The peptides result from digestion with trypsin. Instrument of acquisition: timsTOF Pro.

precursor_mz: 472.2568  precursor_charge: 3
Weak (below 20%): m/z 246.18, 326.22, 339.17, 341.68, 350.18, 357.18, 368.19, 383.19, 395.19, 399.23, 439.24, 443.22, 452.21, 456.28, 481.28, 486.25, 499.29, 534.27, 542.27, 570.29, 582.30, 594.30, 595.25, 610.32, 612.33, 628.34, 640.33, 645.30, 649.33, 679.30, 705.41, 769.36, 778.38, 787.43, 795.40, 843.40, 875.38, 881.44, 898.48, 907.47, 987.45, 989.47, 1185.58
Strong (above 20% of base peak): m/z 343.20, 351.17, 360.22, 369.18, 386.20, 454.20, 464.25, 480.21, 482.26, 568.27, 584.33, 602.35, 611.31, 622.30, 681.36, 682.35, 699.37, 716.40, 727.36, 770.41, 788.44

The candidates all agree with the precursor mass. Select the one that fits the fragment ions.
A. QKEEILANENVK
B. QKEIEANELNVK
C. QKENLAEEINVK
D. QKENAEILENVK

B fits best. Counting the matched b and y ions gives 5 for A, 10 for B, 4 for C and 4 for D.

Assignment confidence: 0.99
Annotated peaks: 246.18: y2, 339.17: NEL-H2O internal, 341.68: b6-NH3^2, 343.20: y3-NH3, 350.18: b6^2, 357.18: NEL internal, 360.22: y3, 368.19: b3-H2O, 369.18: b3-NH3, 386.20: b3, 456.28: y4-NH3, 481.28: b4-H2O, 482.26: b4-NH3, 499.29: b4, 584.33: y5-H2O, 602.35: y5, 610.32: b5-H2O, 611.31: b5-NH3, 628.34: b5, 681.36: b6-H2O, 682.35: b6-NH3, 699.37: b6, 716.40: y6, 770.41: y7-NH3, 787.43: y7, 795.40: b7-H2O, 898.48: y8-H2O